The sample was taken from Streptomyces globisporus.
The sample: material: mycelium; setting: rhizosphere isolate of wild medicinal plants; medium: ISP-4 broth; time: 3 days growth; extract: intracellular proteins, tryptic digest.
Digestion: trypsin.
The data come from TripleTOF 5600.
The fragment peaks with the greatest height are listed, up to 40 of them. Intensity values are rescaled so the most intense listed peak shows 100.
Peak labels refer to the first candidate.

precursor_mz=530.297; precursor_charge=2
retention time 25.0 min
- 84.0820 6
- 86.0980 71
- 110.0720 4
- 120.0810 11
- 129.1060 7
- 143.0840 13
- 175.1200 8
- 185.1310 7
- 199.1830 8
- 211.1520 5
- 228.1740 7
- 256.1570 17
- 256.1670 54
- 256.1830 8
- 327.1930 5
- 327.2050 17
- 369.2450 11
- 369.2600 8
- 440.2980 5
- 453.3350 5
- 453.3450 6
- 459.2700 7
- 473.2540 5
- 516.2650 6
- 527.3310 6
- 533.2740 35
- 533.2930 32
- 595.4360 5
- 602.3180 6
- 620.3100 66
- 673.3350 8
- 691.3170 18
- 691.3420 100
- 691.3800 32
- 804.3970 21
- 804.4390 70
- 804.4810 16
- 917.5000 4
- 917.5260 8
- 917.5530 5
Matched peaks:
y1 175.1200
y5 533.2740
y6 620.3100
y7 691.3420
y8 804.4390
y9 917.5260
y9²⁺ 459.2700
b2 143.0840
b3 256.1670
b4 369.2450
y5-NH3 516.2650
y7-H2O 673.3350
a3 228.1740
internal AI 185.1310
L/I immonium 86.0980
F immonium 120.0810
Sequence: AAILASPGFGR, probability 99%
Formula: C48H78N14O13
Matched intensity: 66%
Backbone bonds with an ion: 6 of 10
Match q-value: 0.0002
Measured neutral mass: 1058.579 Da
Stretches of unproven order: P7-G10